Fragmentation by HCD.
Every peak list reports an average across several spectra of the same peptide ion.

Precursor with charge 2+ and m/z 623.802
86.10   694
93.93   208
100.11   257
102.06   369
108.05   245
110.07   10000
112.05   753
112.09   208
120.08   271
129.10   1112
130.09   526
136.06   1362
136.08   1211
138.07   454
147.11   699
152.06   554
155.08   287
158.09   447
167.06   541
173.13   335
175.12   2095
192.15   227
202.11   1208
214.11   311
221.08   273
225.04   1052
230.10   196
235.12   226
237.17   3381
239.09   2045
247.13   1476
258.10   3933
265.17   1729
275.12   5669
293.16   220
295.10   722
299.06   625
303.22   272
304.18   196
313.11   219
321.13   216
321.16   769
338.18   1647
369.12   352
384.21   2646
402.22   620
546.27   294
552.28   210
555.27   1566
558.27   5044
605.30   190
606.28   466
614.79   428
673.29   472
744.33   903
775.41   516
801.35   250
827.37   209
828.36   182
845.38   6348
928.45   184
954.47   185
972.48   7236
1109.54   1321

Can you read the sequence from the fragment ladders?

Precursor (2+) at m/z 623.802: neutral mass 1245.589 Da.

Start at 19.018 (water plus a proton) and follow the y series from the C-terminus:
y1 175.12: +156.10 = R
y2 338.18: +163.06 = Y
y4 558.27: +220.09 = a gap (could be G + Y, in either order)
y5 673.29: +115.02 = D
y6 744.33: +71.04 = A
y7 845.38: +101.05 = T
y8 972.48: +127.10 = L/I(+14.02)
y9 1109.54: +137.06 = H
From the last y ion to the intact peptide (MH+): 137.06 = H

Reading from the N-terminal end, the b series starts at a proton (1.007):
b2 275.12: +274.11 = a mass that would fit H + H
b3 402.22: +127.10 = L/I(+14.02)

Reading, N- to C-terminus: HHL[+14.0157]TAD(220.09 Da)YR (unresolved stretches are given as masses). Mass does not tell L from I, so L stands for either.

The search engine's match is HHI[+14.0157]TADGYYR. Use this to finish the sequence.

GY weighs 220.085, for the gap of 220.09.
Peptide mass: 1245.589 Da (calculated).

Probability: 0.99
Assigned peaks: 86.10 (L/I immonium), 110.07 (H immonium), 112.09 (R-NH3 immonium), 136.08 (Y immonium), 158.09 (y1-NH3), 175.12 (y1), 237.17 (internal-HI[+14.0157]-CO), 247.13 (a2), 265.17 (internal-HI[+14.0157]), 275.12 (b2), 321.16 (y2-NH3), 338.18 (y2), 384.21 (b3-H2O), 402.22 (b3), 546.27 (y9-H2O++), 555.27 (y9++), 558.27 (y4), 614.79 (precursor-H2O++), 673.29 (y5), 744.33 (y6), 827.37 (y7-H2O), 828.36 (y7-NH3), 845.38 (y7), 954.47 (y8-H2O), 972.48 (y8), 1109.54 (y9)